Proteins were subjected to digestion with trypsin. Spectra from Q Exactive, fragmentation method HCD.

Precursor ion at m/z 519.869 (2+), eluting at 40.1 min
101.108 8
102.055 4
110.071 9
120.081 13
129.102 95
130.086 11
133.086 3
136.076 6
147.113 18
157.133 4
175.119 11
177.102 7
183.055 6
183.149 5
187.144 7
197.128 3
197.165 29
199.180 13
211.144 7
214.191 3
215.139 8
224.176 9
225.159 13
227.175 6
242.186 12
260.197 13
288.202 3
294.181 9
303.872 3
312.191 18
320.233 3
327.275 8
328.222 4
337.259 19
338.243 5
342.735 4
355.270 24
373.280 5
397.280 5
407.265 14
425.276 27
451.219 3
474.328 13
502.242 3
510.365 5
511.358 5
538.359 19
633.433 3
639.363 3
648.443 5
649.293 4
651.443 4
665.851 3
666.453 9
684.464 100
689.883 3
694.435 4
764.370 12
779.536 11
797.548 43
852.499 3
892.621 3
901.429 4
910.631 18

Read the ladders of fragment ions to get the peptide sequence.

The uncharged mass of the precursor at m/z 519.869 (2+) is 1037.723 Da.

y series read C-terminus first; origin at water plus a proton (19.018):
y1 147.113: +128.095 = K
y2 260.197: +113.084 = L/I
y3 373.280: +113.083 = L/I
y4 474.328: +101.048 = T
y6 684.464: +210.136 = perhaps L/I + P (order unknown)
y7 797.548: +113.084 = L/I
y8 910.631: +113.083 = L/I
Delta (MH+ - last y): 128.10 = K

The b ladder begins at 1.007 (a proton) and is read from the N-terminus:
b2 242.186: +241.179 = perhaps K + L/I (order unknown)
b3 355.270: +113.084 = L/I
b(n) 666.453: +311.183 = a gap of unknown composition
b(n) 779.536: +113.083 = L/I
b(n) 892.621: +113.085 = L/I
From the last b ion up to MH+ less water: 128.10 = K

What the steps support is KLL[gap 210.136]TLLK; they leave the rest open. L stands for leucine or isoleucine, which have the same mass.

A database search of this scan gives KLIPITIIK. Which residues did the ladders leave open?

210.136: PI, 210.137 by calculation
Whole peptide: calculated 1037.721 Da, measured 1037.723.

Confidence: high, 99%
Identified fragments:
y6: 684.464
y1-H2O: 129.102
y7: 797.548
internal IPIT: 425.276
b3: 355.270
internal PITII: 538.359
b3-H2O: 337.259
internal PIT: 312.191
y8: 910.631
y1: 147.113
y4: 474.328
y2: 260.197
internal LI-CO: 199.180
b2-NH3: 225.159
b2: 242.186
y1-NH3: 130.086
b7: 779.536
internal PIT-H2O: 294.181
b6: 666.453
b2-H2O: 224.176
internal IT: 215.139
a3: 327.275
a1: 101.108
internal IT-CO: 187.144
internal IP: 211.144
internal LI: 227.175
y3: 373.280
internal IP-CO: 183.149
precursor-NH3^2+: 511.358
b3-NH3: 338.243
b6-H2O: 648.443
internal ITI: 328.222
y6^2+: 342.735
b8: 892.621
a2: 214.191
internal IT-H2O: 197.128